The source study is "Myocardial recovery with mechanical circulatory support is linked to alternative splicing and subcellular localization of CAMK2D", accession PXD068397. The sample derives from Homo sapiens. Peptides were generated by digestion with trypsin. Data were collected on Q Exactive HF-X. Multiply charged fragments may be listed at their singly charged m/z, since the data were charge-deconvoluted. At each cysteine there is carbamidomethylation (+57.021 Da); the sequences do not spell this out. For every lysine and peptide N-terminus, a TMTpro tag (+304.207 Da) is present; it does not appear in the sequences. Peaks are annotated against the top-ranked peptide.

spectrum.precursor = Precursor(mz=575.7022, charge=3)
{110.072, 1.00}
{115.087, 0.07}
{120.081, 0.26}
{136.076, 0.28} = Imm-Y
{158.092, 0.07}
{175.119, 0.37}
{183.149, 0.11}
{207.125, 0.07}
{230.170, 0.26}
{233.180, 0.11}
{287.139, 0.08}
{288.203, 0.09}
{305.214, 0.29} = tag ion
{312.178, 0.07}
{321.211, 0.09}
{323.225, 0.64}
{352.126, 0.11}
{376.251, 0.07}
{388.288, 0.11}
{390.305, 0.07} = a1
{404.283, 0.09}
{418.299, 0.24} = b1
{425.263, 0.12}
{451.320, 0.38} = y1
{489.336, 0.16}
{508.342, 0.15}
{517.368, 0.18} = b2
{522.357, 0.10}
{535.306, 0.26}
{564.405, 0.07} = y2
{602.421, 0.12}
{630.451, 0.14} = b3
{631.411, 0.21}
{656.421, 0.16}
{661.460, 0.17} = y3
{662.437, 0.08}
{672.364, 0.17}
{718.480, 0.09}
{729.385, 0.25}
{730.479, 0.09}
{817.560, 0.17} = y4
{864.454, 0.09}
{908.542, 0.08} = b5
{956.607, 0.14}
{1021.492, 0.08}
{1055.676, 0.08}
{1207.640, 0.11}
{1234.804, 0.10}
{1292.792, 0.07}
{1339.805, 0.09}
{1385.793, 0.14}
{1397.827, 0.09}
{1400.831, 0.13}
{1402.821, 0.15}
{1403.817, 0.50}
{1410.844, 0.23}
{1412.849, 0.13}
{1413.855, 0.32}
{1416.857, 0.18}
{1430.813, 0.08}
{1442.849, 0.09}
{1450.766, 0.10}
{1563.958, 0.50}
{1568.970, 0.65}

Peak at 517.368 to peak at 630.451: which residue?
The spacing of 113.083 matches leucine or isoleucine (L/I), whose residue mass is 113.084.

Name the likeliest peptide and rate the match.
LVLYDRPLK
Conf.: 99%

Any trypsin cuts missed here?
No missed cleavages.

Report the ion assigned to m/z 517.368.
mz=517.368; ion=b2; description=the first 2 residues (LV), charge 1+

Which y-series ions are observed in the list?
y1, y2, y3 and y4.